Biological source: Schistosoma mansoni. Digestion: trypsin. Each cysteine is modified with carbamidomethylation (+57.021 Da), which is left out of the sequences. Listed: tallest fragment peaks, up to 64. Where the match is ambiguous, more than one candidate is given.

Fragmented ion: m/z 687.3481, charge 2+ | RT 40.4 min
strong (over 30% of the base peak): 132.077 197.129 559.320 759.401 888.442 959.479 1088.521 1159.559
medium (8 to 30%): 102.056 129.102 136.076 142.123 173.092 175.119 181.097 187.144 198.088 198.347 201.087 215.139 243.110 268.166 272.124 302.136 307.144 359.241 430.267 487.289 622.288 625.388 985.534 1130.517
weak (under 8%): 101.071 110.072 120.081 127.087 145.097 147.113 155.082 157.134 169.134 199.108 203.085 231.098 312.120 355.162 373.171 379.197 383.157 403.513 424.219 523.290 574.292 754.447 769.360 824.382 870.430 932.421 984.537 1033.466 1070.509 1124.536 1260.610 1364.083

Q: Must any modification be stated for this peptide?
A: No, none to report.

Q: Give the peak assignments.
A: 959.479 = y(9), 759.401 = y(7), 888.442 = y(8), 1159.559 = y(11), 1088.521 = y(10), 559.320 = y(5), 197.129 = b(2)-H2O, 201.087 = int AE, 268.166 = b(3)-H2O, 175.119 = y(1), 173.092 = int TA, 215.139 = b(2), 187.144 = a(2), 359.241 = y(3), 272.124 = int AEA, 622.288 = y(12)-NH3^2+, 102.056 = E immonium, 302.136 = int TAE, 373.171 = int TAEA, 1260.610 = y(12), 870.430 = y(8)-H2O, 1070.509 = y(10)-H2O, 155.082 = int TA-H2O, 145.097 = int TA-CO

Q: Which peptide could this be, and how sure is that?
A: LTAEAEAEAEAIR
Assignment confidence: high, 99%

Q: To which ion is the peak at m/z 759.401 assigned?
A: The peak at m/z 759.401 belongs to y(7), i.e. the last 7 residues (AEAEAIR), charge 1+.